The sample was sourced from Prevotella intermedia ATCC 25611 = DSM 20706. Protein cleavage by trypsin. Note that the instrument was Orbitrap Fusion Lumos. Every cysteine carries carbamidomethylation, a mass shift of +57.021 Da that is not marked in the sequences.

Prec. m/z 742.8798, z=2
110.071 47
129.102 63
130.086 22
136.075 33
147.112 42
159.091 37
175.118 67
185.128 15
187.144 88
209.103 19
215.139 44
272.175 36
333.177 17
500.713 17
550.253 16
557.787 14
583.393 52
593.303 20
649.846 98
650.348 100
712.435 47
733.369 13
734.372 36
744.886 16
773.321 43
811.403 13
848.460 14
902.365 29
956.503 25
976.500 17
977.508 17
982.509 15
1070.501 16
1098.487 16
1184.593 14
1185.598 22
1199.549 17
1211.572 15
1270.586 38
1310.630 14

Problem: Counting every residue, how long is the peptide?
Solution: Residues: 12.

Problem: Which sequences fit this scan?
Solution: GEWREDEPVLVR (prob. 99%)

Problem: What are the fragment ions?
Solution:
159.091  immonium W
175.118  y1
583.393  y5
649.846  y10++
650.348  y10++ isotope
712.435  y6
734.372  p-NH3++
773.321  b6
902.365  b7
956.503  y8
1098.487  b9
1211.572  b10
1310.630  b11

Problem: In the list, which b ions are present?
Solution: b6, b7, b9, b10 and b11.

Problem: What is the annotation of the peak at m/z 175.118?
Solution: It is y1 at m/z 175.118: the last residue (R), charge 1+.

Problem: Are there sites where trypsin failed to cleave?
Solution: 1; cleavage was missed after R4.

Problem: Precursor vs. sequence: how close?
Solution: Taking 742.8782 as the calculated m/z, the error equals +2.1 ppm.